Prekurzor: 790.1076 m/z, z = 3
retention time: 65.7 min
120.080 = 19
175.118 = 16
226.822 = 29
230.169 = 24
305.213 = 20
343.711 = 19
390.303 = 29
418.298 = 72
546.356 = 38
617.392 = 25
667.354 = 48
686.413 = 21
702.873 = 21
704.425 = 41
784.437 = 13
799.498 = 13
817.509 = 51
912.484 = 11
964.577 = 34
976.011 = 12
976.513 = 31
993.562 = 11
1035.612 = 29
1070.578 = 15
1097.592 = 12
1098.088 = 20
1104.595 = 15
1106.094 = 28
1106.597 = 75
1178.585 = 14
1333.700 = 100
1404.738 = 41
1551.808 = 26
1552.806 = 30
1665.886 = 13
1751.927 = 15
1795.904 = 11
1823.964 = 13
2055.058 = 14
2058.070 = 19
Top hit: (+304.21)-IQASLFAPNEEEK(+304.21)QR - firm
Precursor error: -1.4 ppm
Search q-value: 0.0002
Order not fixed by the main ion series: P8-E10, E11-Q14
What each peak is:
175.12: y1 +R
993.56: y5
1333.70: y8 +PNE
667.35: y8 2+
1404.74: y9 +A
702.87: y9 2+
1551.81: y10 +F
1751.93: y12 +SL
976.01: y14 2+ +QA
418.30: b1 +(+304.21)-I
546.36: b2 +Q
617.39: b3 +A
704.43: b4 +S
817.51: b5 +L
964.58: b6 +F
1035.61: b7 +A
1097.59: b14 2+
1104.60: y6-H2O
686.41: b4-H2O
799.50: b5-H2O
390.30: a1
784.44: prec-NH3 3+
120.08: imm. F
305.21: intact tag
1098.09: b14 2+ 13C
1552.81: y10 13C

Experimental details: Digestion: trypsin. The instrument was Orbitrap Fusion Lumos.